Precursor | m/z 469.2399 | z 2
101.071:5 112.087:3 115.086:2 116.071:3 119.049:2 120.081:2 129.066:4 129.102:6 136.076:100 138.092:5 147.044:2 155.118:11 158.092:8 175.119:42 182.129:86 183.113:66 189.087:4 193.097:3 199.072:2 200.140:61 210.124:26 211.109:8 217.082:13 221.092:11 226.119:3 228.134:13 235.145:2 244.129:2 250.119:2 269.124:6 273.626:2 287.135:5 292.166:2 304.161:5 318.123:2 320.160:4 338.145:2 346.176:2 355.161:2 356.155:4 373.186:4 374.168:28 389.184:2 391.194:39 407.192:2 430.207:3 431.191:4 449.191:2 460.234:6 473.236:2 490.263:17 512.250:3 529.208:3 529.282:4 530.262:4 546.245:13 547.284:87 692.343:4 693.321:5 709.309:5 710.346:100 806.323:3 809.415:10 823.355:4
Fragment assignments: y1 +R at 175.119; y2 +E at 304.161; y4 +VS at 490.263; y6 +YG at 710.346; y7 +V at 809.415; b2 +QV at 228.134; b3 +Y at 391.194; b5 +GV at 547.284; y1-NH3 at 158.092; y2-NH3 at 287.135; y4-NH3 at 473.236; y6-H2O at 692.343; y6-NH3 at 693.321; b2-H2O at 210.124; b2-NH3 at 211.109; b3-H2O at 373.186; b3-NH3 at 374.168; b4-H2O at 430.207; b4-NH3 at 431.191; b5-H2O at 529.282; b5-NH3 at 530.262; a1 at 101.071; a2 at 200.140; precursor-H2O^2 at 460.234; internal SE-CO at 189.087; internal YG-CO at 193.097; internal SE-H2O at 199.072; internal SE at 217.082; internal YG at 221.092; internal GVS-H2O at 226.119; internal GVS at 244.129; internal VYG at 320.160; internal YGVS at 407.192; imm. R-NH3 at 112.087; imm. Y at 136.076
Peptide matches:
- QVYGVSER - 99%
PTMs: none; Elemental formula: C40H64N12O14; Theoretical neutral mass: 936.4665 Da; Mass error: -1.3 ppm; Explained intensity: 72%; Bond coverage: 7 of 7; Residues whose order the peaks leave open: none

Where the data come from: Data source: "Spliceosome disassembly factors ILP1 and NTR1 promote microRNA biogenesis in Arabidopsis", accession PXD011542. organism=Arabidopsis thaliana. Study of how the intron lariat spliceosome disassembly factors ILP1 and NTR1 promote microRNA biogenesis in Arabidopsis. Immunoprecipitation with GFP-Trap from flowers of plants expressing ILP1-GFP or free GFP (35S-GFP control), followed by LC-MS/MS, identifies ILP1-interacting proteins such as NTR1. Conditions of this sample: material: flowers; genotype: ILP1-GFP transgenic; treatment: pull-down with ILP1-GFP bait; extract: GFP-Trap immunoprecipitate. Enzymatic digestion was performed using trypsin. Fragmentation was carried out by HCD, with LTQ Orbitrap Elite as the instrument.